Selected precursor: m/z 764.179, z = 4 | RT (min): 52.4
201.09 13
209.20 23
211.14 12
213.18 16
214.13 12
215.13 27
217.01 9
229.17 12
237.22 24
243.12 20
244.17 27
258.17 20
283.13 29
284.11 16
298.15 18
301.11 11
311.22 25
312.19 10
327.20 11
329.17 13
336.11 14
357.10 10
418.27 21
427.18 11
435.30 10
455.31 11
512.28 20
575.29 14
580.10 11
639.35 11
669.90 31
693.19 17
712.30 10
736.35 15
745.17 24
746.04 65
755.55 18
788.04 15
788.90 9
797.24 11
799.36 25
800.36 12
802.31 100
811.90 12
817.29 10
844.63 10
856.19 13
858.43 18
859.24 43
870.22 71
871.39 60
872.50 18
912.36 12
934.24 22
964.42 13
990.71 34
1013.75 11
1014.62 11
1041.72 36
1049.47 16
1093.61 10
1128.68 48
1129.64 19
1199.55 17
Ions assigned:
a2+: 209.20
b2+: 237.22
y2-H2O+: 258.17
y4+: 512.28
y12++: 669.90
y6+ or y19+++: 712.30
y21+++: 788.04
y7+: 799.36
y7+ M+1: 800.36
b14++: 802.31
y15++: 811.90
b15++: 858.43
y9+: 1041.72
y10+: 1128.68
y10+ M+1: 1129.64
Top hit: HVDVEIINVK(+70.04)QSGIIPISELSSLHVEK (35%); HVDVEILNVK(+70.04)QSGIIPISELSSLHVEK (35%)
These differ only by I and L, which have the same mass.
Observed mass: 3052.687 Da

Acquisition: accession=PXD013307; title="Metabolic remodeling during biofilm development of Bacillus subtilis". Taxon: Bacillus subtilis subsp. subtilis NCIB 3610 = ATCC 6051 = DSM 10. Experimental condition: strain: NCIB 3610; material: pellicle biofilm cells; time: 28 h. Enzyme used for proteolysis: trypsin. Fragmentation used: HCD. Fragment m/z values are accurate only to about 0.5.